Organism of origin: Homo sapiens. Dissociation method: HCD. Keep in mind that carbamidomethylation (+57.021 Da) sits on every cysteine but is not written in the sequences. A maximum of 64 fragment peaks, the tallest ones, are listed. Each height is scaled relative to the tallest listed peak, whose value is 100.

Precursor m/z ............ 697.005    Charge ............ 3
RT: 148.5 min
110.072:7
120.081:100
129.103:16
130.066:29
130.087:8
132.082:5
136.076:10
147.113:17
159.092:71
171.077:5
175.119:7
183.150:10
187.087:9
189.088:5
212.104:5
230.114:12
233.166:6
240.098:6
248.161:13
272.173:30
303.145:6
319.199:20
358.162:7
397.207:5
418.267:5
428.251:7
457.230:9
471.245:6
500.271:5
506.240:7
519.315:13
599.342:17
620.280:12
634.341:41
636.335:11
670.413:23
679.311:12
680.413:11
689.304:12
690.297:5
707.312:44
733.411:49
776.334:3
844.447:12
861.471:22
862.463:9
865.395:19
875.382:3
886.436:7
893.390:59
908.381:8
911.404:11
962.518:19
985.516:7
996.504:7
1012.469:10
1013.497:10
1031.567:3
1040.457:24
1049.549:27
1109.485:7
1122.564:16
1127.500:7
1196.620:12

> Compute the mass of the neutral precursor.
Applying (m/z − 1.00728) × 3 yields 2087.993 Da.

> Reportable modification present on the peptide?
The answer is no.

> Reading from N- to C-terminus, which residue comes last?
Lysine (K)

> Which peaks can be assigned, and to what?
147.113 → y1
248.161 → y2
319.199 → y3
418.267 → y4
519.315 → y5
634.341 → y6
733.411 → y7
861.471 → y8
962.518 → y9
1049.549 → y10
1196.620 → y11
506.240 → b4
620.280 → b5
707.312 → b6
893.390 → b7
1040.457 → b8
1127.500 → b9
129.103 → y1-H2O
130.087 → y1-NH3
844.447 → y8-NH3
303.145 → b2-NH3
689.304 → b6-H2O
875.382 → b7-H2O
1109.485 → b9-H2O
865.395 → a7
1012.469 → a8
171.077 → int ST-H2O
189.088 → int ST
212.104 → int TQ-H2O
230.114 → int TQ
120.081 → F immonium
136.076 → Y immonium
159.092 → W immonium

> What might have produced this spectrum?
YRGENSWFSTQVDTVATK (confident, 99%)

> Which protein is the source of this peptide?
Amino acid transporter heavy chain SLC3A2 (SLC3A2, P08195), residues 312 to 329.

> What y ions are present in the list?
y1, y2, y3, y4, y5, y6, y7, y8, y9, y10 and y11.

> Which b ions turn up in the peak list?
b4, b5, b6, b7, b8 and b9.

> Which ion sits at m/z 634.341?
The peak at m/z 634.341 is y6: the last 6 residues (DTVATK), charge 1+.